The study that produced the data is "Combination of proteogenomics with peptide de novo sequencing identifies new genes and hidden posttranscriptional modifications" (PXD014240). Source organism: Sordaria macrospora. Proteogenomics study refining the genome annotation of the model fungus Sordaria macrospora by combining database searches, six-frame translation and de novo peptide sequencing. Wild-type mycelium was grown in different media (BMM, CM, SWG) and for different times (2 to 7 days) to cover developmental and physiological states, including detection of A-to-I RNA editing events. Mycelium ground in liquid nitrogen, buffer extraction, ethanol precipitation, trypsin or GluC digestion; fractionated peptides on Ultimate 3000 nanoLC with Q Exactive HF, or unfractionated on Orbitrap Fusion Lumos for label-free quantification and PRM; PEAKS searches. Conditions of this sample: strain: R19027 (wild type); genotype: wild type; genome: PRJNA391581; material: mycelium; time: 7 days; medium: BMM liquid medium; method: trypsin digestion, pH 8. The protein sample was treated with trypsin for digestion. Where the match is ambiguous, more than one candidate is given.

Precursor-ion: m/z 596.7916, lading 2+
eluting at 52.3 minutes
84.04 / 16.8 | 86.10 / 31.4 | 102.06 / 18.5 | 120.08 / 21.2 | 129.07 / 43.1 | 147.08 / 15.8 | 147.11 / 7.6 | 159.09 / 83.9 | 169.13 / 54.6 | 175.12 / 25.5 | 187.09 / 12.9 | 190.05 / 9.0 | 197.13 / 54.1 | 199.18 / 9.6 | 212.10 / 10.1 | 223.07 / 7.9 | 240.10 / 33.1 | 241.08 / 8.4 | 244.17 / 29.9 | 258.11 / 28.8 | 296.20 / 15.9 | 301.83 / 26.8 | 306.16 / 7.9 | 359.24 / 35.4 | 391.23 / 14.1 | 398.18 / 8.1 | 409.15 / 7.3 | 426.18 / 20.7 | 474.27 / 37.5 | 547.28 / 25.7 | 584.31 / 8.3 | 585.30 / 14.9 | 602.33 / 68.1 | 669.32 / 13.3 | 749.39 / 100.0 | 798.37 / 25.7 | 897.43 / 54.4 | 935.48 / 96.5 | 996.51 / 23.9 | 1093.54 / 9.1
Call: EQWFQDAIR
Estimated confidence: near certain, 99%
Calculated monoisotopic mass: 1191.5673 Da | Mass error: +1.2 ppm | Share of listed intensity explained: 57% | Cleavages seen: 6 of 8 | Protein: Calcineurin-like phosphoesterase domain-containing protein (SMACR_01344, A0A8S8ZXE6) | Residues: 212-220 | Measured neutral mass: 1191.569 Da | Residues whose order the peaks leave open: E1-Q2, A7-I8
Fragment assignments:
84.04 / 16.8 "imm(E-H2O)" | 86.10 / 31.4 "imm(L/I)" | 102.06 / 18.5 "a1" | 120.08 / 21.2 "imm(F)" | 129.07 / 43.1 "?" | 147.08 / 15.8 "?" | 147.11 / 7.6 "?" | 159.09 / 83.9 "imm(W)" | 169.13 / 54.6 "?" | 175.12 / 25.5 "y1" | 187.09 / 12.9 "?" | 190.05 / 9.0 "?" | 197.13 / 54.1 "?" | 199.18 / 9.6 "?" | 212.10 / 10.1 "?" | 223.07 / 7.9 "?" | 240.10 / 33.1 "b2-H2O" | 241.08 / 8.4 "b2-NH3" | 244.17 / 29.9 "?" | 258.11 / 28.8 "b2" | 296.20 / 15.9 "?" | 301.83 / 26.8 "?" | 306.16 / 7.9 "?" | 359.24 / 35.4 "y3" | 391.23 / 14.1 "?" | 398.18 / 8.1 "?" | 409.15 / 7.3 "?" | 426.18 / 20.7 "b3-H2O" | 474.27 / 37.5 "y4" | 547.28 / 25.7 "?" | 584.31 / 8.3 "y5-H2O" | 585.30 / 14.9 "y5-NH3" | 602.33 / 68.1 "y5" | 669.32 / 13.3 "?" | 749.39 / 100.0 "y6" | 798.37 / 25.7 "?" | 897.43 / 54.4 "?" | 935.48 / 96.5 "y7" | 996.51 / 23.9 "?" | 1093.54 / 9.1 "?"